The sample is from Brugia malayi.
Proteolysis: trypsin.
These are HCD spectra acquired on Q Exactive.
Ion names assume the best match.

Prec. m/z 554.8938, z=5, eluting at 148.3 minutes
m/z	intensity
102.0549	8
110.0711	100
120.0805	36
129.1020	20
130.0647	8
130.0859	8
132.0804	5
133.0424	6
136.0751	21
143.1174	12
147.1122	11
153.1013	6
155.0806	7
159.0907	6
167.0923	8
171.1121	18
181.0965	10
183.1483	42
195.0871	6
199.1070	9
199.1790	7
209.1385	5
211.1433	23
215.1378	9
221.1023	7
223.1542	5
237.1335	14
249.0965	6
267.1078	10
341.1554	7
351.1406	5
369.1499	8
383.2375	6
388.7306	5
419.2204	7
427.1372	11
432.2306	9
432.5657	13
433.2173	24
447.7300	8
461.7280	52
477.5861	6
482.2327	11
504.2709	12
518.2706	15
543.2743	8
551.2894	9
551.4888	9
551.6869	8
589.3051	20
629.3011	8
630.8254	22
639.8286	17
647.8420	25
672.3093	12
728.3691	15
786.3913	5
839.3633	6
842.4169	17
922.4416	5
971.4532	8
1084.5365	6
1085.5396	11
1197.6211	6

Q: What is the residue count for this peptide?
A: 26 residues in total.

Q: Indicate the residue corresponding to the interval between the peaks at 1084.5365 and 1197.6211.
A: That is a gap of 113.0846, so it matches leucine or isoleucine (L/I) (residue mass 113.0841).

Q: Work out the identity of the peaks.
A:
147.1122 → y1
383.2375 → y3
672.3093 → y5
842.4169 → y7
971.4532 → y8
1084.5365 → y9
1197.6211 → y10
647.8420 → y11++
432.2306 → y11+++
369.1499 → b4
482.2327 → b5
629.3011 → b6
728.3691 → b7
433.2173 → b8++
922.4416 → b9
461.7280 → b9++
518.2706 → b10++
589.3051 → b12++
639.8286 → b13++
129.1020 → y1-H2O
130.0859 → y1-NH3
351.1406 → b4-H2O
630.8254 → b13-H2O++
341.1554 → a4
551.2894 → precursor-H2O^5
551.4888 → precursor-NH3^5
143.1174 → int(GI-CO)
167.0923 → int(HG-CO)
171.1121 → int(GI)
181.0965 → int(TP-H2O)
183.1483 → int(PL-CO)
195.0871 → int(HG)
199.1070 → int(TP)
209.1385 → int(VH-CO)
211.1433 → int(PL)
237.1335 → int(VH)
249.0965 → int(EH-H2O)
267.1078 → int(EH)
427.1372 → int(C[+57.0215]EH)
102.0549 → immonium E
110.0711 → immonium H
120.0805 → immonium F
133.0424 → immonium C(cam)
432.5657 → y11+++ isotope
551.6869 → precursor-NH3^5 isotope

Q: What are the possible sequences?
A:
- SGSHLFVHGIAATPTPLLEGLC[+57.0215]EHVK (99%)

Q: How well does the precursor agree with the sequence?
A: The computed m/z is 554.8927; the error is therefore +1.9 ppm.